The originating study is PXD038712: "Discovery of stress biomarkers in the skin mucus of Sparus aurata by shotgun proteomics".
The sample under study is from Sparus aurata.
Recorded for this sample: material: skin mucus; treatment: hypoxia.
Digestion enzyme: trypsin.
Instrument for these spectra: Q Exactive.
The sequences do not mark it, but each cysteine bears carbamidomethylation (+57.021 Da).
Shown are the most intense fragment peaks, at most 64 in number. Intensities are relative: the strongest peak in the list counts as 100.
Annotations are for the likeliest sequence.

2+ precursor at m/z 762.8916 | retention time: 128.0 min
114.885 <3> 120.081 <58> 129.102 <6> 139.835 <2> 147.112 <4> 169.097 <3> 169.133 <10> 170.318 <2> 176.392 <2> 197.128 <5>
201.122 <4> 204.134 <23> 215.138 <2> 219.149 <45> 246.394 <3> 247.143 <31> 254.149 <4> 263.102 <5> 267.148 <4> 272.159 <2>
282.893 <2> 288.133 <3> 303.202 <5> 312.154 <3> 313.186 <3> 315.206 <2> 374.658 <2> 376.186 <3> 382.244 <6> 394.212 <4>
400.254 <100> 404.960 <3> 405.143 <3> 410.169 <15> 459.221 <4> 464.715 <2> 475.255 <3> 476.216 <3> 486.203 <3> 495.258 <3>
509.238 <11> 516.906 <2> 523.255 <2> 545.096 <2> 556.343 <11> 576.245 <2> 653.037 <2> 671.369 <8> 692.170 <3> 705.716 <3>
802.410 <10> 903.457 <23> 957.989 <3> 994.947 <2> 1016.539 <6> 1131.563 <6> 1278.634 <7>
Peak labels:
m/z 147.112: y1
m/z 204.134: y2
m/z 303.202: y3
m/z 400.254: y4
m/z 556.343: y6
m/z 671.369: y7
m/z 802.410: y8
m/z 903.457: y9
m/z 1016.539: y10
m/z 1131.563: y11
m/z 1278.634: y12
m/z 247.143: b2
m/z 394.212: b3
m/z 509.238: b4
m/z 129.102: y1-18
m/z 382.244: y4-18
m/z 219.149: a2
m/z 169.133: VP-28 internal
m/z 197.128: VP internal
m/z 215.138: IT internal
m/z 254.149: GVP internal
m/z 263.102: FD internal
m/z 376.186: FDI internal
m/z 405.143: TMDG internal
m/z 410.169: FFD internal
m/z 523.255: FFDI internal
m/z 120.081: Imm-F
Peptide matches:
#1 VFFDITMDGVPVGK | 99%
Theoretical neutral mass: 1523.7694 Da
Mass error: -0.5 ppm
Share of listed intensity explained: 84%
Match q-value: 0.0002
From protein: Peptidyl-prolyl cis-trans isomerase (LOC115592637, A0A671YJV0)
Measured neutral mass: 1523.769 Da
Order not fixed by the main ion series: V1-F2, G9-V10